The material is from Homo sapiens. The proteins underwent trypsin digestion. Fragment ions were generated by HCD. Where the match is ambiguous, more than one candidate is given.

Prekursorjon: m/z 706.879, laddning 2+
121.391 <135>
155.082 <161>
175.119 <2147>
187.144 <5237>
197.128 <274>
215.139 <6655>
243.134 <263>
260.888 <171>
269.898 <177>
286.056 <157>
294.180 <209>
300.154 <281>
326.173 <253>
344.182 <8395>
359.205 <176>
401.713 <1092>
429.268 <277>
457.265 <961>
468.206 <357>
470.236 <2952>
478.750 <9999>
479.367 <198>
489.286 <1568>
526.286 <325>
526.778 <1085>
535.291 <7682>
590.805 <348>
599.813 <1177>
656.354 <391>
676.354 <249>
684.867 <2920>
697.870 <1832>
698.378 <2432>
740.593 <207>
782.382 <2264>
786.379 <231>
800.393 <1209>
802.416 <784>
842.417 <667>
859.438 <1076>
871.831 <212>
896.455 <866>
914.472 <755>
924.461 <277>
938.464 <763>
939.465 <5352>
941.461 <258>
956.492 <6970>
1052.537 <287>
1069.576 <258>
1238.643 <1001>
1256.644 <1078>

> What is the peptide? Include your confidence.
1) TLELPGPSETGRR (confidence 99%)

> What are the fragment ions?
175.119 -> y1, 489.286 -> y4, 802.416 -> y7, 401.713 -> y7++, 859.438 -> y8, 956.492 -> y9, 478.750 -> y9++, 1069.576 -> y10, 535.291 -> y10++, 599.813 -> y11++, 656.354 -> y12++, 215.139 -> b2, 344.182 -> b3, 457.265 -> b4, 924.461 -> b9, 1238.643 -> b12, 842.417 -> y8-NH3, 939.465 -> y9-NH3, 470.236 -> y9-NH3++, 526.286 -> y10-H2O++, 526.778 -> y10-NH3++, 590.805 -> y11-H2O++, 197.128 -> b2-H2O, 326.173 -> b3-H2O, 187.144 -> a2, 429.268 -> a4, 697.870 -> p-H2O++, 155.082 -> PG internal, 243.134 -> LE internal, 468.206 -> PGPSE internal, 698.378 -> p-H2O++ isotope

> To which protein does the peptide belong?
Zinc finger and BTB domain-containing protein 44 (ZBTB44, Q8NCP5), residues 253 to 265.

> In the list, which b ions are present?
b2, b3, b4, b9 and b12.

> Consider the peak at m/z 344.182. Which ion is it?
That's b3 at m/z 344.182, in other words the first 3 residues (TLE), charge 1+.

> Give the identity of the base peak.
That peak, m/z 478.750, is y9++: the last 9 residues (PGPSETGRR), charge 2+.